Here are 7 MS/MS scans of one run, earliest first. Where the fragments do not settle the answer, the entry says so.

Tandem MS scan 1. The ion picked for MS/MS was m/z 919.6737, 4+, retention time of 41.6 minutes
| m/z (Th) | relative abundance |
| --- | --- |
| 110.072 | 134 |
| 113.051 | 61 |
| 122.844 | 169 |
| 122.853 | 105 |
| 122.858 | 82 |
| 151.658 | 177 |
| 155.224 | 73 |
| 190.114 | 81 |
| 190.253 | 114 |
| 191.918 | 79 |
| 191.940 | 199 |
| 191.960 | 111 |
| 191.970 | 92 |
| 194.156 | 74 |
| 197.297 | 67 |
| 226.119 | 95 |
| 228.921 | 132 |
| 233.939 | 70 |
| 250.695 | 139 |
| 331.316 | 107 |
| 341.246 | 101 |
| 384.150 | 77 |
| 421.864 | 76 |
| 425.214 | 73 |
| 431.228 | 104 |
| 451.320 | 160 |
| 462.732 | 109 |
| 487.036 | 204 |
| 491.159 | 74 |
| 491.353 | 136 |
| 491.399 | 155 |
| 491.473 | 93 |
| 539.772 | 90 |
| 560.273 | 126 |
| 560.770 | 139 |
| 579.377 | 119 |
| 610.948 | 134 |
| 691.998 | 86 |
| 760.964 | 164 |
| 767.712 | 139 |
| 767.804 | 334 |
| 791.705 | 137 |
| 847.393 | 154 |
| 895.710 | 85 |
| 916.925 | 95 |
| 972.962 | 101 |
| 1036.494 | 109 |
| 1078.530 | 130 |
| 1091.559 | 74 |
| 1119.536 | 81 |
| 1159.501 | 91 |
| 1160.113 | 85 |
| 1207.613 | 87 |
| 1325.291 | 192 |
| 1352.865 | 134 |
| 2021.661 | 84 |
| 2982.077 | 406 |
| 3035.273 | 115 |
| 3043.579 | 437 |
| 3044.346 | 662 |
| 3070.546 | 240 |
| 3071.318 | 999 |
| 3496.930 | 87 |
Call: [TMTpro]-RGGGGGDEEPGEYQHIQTES[Phospho]PESADEQK[TMTpro]
Match confidence: 0.80
Not ruled out: [TMTpro]-RGGGGGDEEPGEYQHIQT[Phospho]ESPESADEQK[TMTpro] - 0.10
The doubt is over which residue is modified.
Species: Mus musculus
Assigned peaks for the first candidate:
110.072,imm H
431.228,b7^2
451.320,y1
560.273,b9^2
560.770,b9^2 M+1
579.377,y2
610.948,b15^3
847.393,b14^2
1036.494,b17^2
1119.536,b9
1207.613,y8

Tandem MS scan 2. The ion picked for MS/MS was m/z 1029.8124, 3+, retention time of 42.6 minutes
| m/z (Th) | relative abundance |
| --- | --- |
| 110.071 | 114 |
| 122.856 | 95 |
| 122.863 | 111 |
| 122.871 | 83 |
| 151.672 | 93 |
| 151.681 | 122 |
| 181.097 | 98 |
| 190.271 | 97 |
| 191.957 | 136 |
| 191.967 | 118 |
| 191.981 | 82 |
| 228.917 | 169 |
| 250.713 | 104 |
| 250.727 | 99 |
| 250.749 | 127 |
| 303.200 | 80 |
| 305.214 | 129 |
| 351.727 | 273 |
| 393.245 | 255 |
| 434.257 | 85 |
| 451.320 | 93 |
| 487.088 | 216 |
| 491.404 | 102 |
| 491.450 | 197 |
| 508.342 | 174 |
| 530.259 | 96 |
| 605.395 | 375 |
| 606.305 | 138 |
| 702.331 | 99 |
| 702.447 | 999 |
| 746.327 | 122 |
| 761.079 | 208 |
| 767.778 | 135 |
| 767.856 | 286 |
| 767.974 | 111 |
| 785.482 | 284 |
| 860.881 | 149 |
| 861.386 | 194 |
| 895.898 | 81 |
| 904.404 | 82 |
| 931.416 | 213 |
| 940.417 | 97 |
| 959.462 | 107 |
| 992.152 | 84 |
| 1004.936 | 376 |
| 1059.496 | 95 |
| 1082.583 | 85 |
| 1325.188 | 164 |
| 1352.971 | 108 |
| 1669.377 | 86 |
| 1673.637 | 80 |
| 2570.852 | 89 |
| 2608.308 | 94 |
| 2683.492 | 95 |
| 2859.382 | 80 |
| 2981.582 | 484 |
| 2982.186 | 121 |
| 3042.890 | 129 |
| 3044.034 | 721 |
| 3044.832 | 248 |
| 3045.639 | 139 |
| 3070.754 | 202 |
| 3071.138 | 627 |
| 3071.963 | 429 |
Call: [TMTpro]-EGDGASHTSQGC[Carbamidomethyl]VESAEPTT[Phospho]PPGK[TMTpro]
Match confidence: 0.85
Not ruled out: none
Share of listed intensity explained: 29%
Bonds covered: 8 of 23
Species: Mus musculus
Assigned peaks:
110.071,imm H
303.200,y3^2
305.214,tag ion
351.727,y4^2
393.245,y5-H3PO4^2
434.257,b1
451.320,y1
508.342,y2
530.259,b8^2
605.395,y3
606.305,b3
702.447,y4
746.327,b12^2
785.482,y5-H3PO4
1059.496,b8

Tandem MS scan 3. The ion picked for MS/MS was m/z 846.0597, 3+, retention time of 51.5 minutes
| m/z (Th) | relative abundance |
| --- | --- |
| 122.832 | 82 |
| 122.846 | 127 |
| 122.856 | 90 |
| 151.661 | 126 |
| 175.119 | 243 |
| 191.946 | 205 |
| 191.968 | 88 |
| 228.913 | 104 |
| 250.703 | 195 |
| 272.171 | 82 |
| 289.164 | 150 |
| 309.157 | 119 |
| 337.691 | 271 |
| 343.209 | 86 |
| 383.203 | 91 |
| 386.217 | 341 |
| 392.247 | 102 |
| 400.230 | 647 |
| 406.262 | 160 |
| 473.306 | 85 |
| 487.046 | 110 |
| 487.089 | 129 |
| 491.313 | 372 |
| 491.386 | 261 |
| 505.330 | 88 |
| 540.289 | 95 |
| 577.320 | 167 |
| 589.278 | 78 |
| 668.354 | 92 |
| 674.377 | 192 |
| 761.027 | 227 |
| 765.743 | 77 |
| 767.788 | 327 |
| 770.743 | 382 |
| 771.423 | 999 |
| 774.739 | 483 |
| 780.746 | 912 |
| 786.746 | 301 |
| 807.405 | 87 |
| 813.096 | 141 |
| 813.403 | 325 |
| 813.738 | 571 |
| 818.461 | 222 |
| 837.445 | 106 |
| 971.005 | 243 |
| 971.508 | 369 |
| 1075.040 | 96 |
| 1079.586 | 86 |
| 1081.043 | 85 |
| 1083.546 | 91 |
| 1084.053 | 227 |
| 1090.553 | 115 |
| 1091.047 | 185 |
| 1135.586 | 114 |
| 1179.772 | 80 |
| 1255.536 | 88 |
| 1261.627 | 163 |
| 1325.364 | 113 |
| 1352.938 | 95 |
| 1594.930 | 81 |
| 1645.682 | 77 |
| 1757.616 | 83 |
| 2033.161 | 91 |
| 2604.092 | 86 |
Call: [TMTpro]-SVPTETSEGS[Phospho]PGAT[Phospho]PPPHAPR
Match confidence: 0.90
Not ruled out: [TMTpro]-SVPTET[Phospho]SEGSPGAT[Phospho]PPPHAPR - 0.05
The doubt is over which residue is modified.
Share of listed intensity explained: 37%
Bonds covered: 11 of 20
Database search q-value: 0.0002
Species: Mus musculus
Assigned peaks for the first candidate:
175.119,y1
272.171,y2
289.164,y5^2
337.691,y6^2
343.209,y3
386.217,y7^2
392.247,b1
473.306,b2-H2O
491.313,b2
540.289,y11-H3PO4^2
577.320,y5
589.278,y11^2
674.377,y6
771.423,y7
813.403,p-H3PO4^3
813.738,p-H3PO4^3 M+1
818.461,b5
1079.586,y11-H3PO4
1135.586,b8
1261.627,b10-H3PO4

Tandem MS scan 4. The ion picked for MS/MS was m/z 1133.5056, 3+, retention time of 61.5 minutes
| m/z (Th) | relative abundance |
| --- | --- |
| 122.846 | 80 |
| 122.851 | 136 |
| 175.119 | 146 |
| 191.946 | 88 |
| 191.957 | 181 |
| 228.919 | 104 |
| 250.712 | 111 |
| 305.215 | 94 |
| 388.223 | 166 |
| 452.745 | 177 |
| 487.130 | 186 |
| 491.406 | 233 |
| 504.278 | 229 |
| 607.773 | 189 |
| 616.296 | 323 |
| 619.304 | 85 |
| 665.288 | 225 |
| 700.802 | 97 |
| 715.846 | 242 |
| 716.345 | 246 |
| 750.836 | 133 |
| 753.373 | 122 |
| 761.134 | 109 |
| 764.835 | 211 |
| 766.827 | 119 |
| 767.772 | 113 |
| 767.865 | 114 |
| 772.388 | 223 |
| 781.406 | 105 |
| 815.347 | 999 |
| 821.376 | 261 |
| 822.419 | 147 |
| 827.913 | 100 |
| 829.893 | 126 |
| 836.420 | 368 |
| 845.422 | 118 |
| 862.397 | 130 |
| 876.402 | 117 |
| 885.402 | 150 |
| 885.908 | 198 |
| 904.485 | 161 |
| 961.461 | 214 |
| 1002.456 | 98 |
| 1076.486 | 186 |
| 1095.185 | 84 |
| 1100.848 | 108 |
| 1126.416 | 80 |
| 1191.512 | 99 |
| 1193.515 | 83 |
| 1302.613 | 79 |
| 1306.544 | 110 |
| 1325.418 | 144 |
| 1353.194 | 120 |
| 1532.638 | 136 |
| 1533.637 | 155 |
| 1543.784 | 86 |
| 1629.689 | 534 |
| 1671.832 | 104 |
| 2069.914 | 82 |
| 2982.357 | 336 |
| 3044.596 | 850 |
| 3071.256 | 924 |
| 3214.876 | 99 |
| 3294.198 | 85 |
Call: [TMTpro]-TSRGS[Phospho]EPDDAQLQPPEDDDVNEDTVER
Match confidence: 0.40
Not ruled out: [TMTpro]-T[Phospho]SRGSEPDDAQLQPPEDDDVNEDTVER - 0.40; [TMTpro]-TS[Phospho]RGSEPDDAQLQPPEDDDVNEDTVER - 0.20
The doubt is over which residue is modified.
Species: Mus musculus
Assigned peaks for the first candidate:
175.119,y1
305.215,tag ion
388.223,b5-H3PO4^2
452.745,b6-H3PO4^2
504.278,y4
607.773,b8^2
616.296,b9-H3PO4^2
619.304,y5
665.288,b9^2
700.802,b10^2
715.846,b11-H3PO4^2
716.345,b11-H3PO4^2 M+1
764.835,b11^2
766.827,y13^2
772.388,b12-H3PO4^2
815.347,y14^2
821.376,b12^2
836.420,b13-H3PO4^2
862.397,y7
876.402,b13-H2O^2
885.402,b13^2
885.908,b13^2 M+1
904.485,b6-H3PO4
961.461,y8
1002.456,b6
1076.486,y9
1100.848,p-H3PO4^3
1191.512,y10
1302.613,b10-H3PO4
1306.544,y11
1532.638,y13
1533.637,y13 M+1
1543.784,b12-H3PO4
1629.689,y14
1671.832,b13-H3PO4
2069.914,y18

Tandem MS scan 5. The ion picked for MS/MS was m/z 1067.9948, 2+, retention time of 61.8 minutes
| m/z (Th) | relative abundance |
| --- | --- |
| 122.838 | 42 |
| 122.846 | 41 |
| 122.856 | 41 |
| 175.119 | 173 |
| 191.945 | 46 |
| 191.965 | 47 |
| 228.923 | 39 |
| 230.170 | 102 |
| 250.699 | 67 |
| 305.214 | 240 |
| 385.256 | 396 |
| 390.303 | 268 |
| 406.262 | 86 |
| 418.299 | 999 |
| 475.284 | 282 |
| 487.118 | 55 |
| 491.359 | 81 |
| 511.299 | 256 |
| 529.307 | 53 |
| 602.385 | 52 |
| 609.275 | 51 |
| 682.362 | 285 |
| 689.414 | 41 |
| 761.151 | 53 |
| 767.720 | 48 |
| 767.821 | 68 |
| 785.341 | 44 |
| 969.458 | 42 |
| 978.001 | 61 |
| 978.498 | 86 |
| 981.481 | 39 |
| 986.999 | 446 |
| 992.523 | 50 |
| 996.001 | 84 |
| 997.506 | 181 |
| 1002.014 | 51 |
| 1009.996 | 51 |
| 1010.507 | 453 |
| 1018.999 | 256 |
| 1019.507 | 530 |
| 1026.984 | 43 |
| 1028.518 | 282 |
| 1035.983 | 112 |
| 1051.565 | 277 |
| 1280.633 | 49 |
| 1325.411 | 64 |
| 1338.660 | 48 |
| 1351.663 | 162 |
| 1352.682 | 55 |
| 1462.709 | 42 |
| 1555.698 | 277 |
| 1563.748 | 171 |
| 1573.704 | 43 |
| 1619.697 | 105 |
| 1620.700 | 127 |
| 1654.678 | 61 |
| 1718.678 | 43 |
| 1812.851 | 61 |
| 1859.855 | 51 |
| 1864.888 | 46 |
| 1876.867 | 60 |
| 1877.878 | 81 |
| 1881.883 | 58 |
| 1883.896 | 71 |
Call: [TMTpro]-LPSSSSEM[Oxidation]GSQDGS[Phospho]PLR
Match confidence: 0.90
Not ruled out: none
Share of listed intensity explained: 42%
Bonds covered: 7 of 16
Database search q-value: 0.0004
Species: Mus musculus
Assigned peaks:
175.119,y1
305.214,tag ion
385.256,y3
390.303,a1
418.299,b1
511.299,y5-H3PO4
602.385,b3
609.275,y5
689.414,b4
992.523,b7
1018.999,p-H3PO4^2
1019.507,p-H3PO4^2 M+1
1035.983,p-CH4SO^2
1619.697,y16-H3PO4
1620.700,y16-H3PO4 M+1

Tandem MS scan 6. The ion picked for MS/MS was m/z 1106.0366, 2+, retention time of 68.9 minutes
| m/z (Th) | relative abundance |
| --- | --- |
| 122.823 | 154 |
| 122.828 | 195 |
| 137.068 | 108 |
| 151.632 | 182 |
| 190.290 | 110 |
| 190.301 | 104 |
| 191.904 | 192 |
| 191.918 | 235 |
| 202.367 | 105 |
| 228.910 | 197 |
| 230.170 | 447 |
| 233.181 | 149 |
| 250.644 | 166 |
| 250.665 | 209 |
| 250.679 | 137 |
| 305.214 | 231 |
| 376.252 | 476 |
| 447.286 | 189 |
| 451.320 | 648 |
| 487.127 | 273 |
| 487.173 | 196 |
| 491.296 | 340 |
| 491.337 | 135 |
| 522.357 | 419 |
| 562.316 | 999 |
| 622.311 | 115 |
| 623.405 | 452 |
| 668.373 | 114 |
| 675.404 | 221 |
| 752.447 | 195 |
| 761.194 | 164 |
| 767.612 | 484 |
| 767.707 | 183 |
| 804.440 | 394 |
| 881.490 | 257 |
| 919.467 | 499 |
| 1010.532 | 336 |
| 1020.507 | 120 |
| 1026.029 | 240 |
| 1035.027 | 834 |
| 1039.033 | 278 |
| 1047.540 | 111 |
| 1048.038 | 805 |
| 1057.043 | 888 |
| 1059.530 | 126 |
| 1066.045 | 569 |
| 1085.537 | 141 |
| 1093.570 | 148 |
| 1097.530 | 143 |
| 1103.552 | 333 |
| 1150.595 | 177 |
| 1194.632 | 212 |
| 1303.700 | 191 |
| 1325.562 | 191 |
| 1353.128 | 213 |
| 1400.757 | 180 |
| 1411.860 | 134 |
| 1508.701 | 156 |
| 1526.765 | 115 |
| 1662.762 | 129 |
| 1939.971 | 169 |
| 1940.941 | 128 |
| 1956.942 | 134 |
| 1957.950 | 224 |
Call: [TMTpro]-AADLEDTT[Phospho]EEETAK[TMTpro]
Match confidence: 0.98
Not ruled out: none
Share of listed intensity explained: 40%
Bonds covered: 12 of 13
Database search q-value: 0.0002
Species: Mus musculus
Assigned peaks:
305.214,tag ion
376.252,b1
447.286,b2
451.320,y1
522.357,y2
562.316,b3
623.405,y3
675.404,b4
752.447,y4
804.440,b5
881.490,y5
919.467,b6
1010.532,y6
1057.043,p-H3PO4^2
1093.570,y7-H3PO4
1103.552,b8-H3PO4
1662.762,b13-H3PO4

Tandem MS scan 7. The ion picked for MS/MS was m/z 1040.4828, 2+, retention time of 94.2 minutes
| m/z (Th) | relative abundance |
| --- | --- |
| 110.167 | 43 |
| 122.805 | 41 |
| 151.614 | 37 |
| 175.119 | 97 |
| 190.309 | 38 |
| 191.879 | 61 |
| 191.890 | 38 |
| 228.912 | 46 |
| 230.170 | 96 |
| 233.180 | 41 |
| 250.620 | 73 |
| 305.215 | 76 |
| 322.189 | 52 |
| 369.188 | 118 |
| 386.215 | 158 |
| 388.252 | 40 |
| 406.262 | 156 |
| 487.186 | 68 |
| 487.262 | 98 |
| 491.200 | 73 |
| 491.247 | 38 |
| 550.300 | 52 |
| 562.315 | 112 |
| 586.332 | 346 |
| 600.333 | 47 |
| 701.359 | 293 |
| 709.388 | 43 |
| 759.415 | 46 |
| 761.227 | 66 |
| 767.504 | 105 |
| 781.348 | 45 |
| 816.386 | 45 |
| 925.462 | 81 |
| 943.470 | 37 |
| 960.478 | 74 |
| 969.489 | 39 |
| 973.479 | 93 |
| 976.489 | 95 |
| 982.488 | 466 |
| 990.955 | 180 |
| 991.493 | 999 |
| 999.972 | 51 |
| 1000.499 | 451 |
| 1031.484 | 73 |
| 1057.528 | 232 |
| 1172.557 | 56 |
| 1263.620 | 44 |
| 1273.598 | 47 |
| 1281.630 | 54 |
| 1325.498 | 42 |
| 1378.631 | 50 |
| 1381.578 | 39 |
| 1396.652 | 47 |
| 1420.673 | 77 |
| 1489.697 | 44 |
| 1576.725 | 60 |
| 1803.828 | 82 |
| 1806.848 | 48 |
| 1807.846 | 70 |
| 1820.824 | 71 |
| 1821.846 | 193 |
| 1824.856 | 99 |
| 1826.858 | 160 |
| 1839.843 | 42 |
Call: [TMTpro]-TSS[Phospho]FTDQLDDVTPNR
Match confidence: 0.85
Not ruled out: [TMTpro]-TS[Phospho]SFTDQLDDVTPNR - 0.10
The doubt is over which residue is modified.
Share of listed intensity explained: 48%
Bonds covered: 11 of 14
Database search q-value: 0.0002
Species: Mus musculus
Assigned peaks for the first candidate:
175.119,y1
305.215,tag ion
369.188,y3-NH3
386.215,y3
406.262,b1
487.262,y4
562.315,b3-H3PO4
586.332,y5
701.359,y6
709.388,b4-H3PO4
816.386,y7
925.462,b6-H3PO4
991.493,p-H3PO4^2
1031.484,p-H2O^2
1057.528,y9
1172.557,y10
1273.598,y11
1281.630,b9-H3PO4
1396.652,b10-H3PO4
1420.673,y12
1489.697,y13-H3PO4
1576.725,y14-H3PO4

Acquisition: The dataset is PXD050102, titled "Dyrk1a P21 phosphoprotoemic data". Source species: Mus musculus. The study characterises knock-in mice carrying a human autism-linked Dyrk1a frameshift mutation (I48K) and tests whether early chronic lithium treatment rescues their phenotypes. Whole-brain phospho-proteomes were compared between wild-type and mutant mice, vehicle- or lithium-treated, at postnatal day 21. Only two fraction runs are deposited, so each run likely holds several conditions. Recorded for this sample: material: whole brain; time: postnatal day 21; extract: phosphopeptide immunoaffinity enrichment. The sample was digested using trypsin. Fragment spectra were generated by HCD and measured on Orbitrap Fusion.